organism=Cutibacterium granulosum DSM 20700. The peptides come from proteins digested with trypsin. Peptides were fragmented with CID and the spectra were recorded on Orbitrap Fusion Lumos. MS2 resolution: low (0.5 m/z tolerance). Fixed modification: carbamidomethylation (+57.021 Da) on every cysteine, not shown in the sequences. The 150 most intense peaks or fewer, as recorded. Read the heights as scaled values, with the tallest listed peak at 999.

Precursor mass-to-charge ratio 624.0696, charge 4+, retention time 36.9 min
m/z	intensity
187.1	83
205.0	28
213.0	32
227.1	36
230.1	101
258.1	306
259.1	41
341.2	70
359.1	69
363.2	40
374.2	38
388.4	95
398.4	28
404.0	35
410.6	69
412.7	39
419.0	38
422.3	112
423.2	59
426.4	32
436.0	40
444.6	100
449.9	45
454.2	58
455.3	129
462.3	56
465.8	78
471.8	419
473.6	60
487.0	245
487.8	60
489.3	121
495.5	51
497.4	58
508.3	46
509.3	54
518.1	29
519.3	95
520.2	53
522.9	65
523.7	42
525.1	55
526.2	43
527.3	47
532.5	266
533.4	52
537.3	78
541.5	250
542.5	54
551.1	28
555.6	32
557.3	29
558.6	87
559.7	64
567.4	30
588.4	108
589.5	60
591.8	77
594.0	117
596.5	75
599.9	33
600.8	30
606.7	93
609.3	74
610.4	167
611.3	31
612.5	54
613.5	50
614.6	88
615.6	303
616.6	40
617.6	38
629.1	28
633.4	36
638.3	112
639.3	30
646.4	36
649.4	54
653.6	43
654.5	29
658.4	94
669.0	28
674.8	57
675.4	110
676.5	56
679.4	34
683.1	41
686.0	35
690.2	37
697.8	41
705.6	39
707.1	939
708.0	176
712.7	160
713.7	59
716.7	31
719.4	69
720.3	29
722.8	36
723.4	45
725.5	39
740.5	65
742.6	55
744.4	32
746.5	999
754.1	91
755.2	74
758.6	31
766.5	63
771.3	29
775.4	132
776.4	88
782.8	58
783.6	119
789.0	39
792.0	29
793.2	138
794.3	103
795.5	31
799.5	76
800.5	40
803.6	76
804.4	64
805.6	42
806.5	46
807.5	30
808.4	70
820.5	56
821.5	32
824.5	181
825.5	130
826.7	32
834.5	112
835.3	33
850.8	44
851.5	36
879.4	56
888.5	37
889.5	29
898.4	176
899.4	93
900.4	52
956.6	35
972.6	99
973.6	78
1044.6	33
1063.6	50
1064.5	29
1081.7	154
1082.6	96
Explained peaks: 422.3 = y3+; 537.3 = y4+; 638.3 = y5+; 775.4 = y6+; 388.4 = y6++; 888.5 = y7+; 1044.6 = y9+; 558.6 = y10++; 594.0 = y11++; 658.4 = y12++; 707.1 = y13++; 471.8 = y13+++; 793.2 = y15++; 746.5 = y21+++; 258.1 = b2+; 359.1 = b3+; 609.3 = b5+; 455.3 = b8++; 1081.7 = b10+; 541.5 = b10++; 754.1 = b15++; 519.3 = y4-H2O+; 230.1 = a2+; 639.3 = y5+ isotope; 1082.6 = b10+ isotope
Suggested sequence: AWTIHKGDTAPEAAGVIHTDFQK
Certainty: very strong, 99%
Modifications: none
Molecular formula: C112H169N31O34
Calculated mass: 2492.2448 Da
Mass error: +1.8 ppm
Backbone bonds with an ion: 15 of 22
Protein match: Ribosome-binding ATPase YchF (ychF, A0A9X5LSK3)
Protein's organism: Cutibacterium granulosum
Order not fixed by the main ion series: A1-W2, I4-H5, K6-D8, T9-A10, F21-K23